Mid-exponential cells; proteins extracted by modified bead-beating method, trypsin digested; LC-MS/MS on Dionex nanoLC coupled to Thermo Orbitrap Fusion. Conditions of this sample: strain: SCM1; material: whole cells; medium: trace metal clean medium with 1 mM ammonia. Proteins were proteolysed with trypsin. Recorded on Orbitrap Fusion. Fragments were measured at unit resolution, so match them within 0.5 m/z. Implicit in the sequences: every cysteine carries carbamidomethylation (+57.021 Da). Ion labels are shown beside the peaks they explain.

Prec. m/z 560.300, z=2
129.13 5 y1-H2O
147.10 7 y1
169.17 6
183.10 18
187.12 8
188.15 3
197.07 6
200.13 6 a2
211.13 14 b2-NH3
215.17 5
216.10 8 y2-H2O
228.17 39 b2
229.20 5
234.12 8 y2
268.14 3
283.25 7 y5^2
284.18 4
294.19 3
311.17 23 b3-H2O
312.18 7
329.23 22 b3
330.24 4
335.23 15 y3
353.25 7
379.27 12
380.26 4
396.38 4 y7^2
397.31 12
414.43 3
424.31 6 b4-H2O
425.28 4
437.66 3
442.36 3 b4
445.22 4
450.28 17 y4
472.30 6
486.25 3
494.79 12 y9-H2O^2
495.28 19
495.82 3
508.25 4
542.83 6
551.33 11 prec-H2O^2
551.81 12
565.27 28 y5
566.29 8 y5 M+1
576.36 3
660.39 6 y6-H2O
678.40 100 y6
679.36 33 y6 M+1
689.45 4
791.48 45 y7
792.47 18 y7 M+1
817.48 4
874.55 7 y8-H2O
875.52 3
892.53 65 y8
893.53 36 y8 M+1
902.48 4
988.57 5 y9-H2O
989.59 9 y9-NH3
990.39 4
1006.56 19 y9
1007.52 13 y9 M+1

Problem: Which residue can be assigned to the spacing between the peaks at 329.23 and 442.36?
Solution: A gap of 113.13 fits leucine or isoleucine (L/I), residue mass 113.08.

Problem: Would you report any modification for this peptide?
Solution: No, there is none to report.

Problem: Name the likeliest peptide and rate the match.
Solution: LNTILDDTSK 99%

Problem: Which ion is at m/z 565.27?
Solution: m/z 565.27: y5, the last 5 residues (DDTSK), charge 1+.

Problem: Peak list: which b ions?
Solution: b2, b3 and b4.

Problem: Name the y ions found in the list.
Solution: y1, y2, y3, y4, y5, y6, y7, y8 and y9.

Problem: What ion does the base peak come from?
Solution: The signal at m/z 678.40 is annotated y6: the last 6 residues (LDDTSK), charge 1+.